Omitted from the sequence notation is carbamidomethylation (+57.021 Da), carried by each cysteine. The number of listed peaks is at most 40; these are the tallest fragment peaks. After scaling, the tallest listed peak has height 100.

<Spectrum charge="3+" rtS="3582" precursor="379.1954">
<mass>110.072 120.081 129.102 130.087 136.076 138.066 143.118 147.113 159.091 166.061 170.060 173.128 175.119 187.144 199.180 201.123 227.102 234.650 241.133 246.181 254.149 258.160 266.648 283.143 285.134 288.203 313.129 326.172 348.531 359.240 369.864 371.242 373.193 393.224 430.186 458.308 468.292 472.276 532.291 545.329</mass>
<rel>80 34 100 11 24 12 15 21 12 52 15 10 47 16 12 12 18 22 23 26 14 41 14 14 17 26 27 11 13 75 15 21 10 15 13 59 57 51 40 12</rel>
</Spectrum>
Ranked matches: {"HFYK[Formyl]PM[Oxidation]LR": 0.50, "[Formyl]-HFYKPM[Oxidation]LR": 0.35}
Positional isomers that this scan does not fully resolve.
From protein: Diacylglycerol O-acyltransferase 1 (Dgat1, Q9Z2A7)
Protein positions: 399-406
Observed mass: 1134.564 Da
Fragment ions (best match): 110.072 -> imm. H; 120.081 -> imm. F; 136.076 -> imm. Y; 175.119 -> y1; 234.650 -> y4-CH4SO^2+; 266.648 -> y4^2+; 285.134 -> b2; 288.203 -> y2; 371.242 -> y3-CH4SO; 373.193 -> p-H2O^3+; 430.186 -> b3-H2O; 468.292 -> y4-CH4SO; 532.291 -> y4

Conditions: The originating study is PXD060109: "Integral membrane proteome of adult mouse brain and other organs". Sample from Mus musculus. The digest was prepared with trypsin.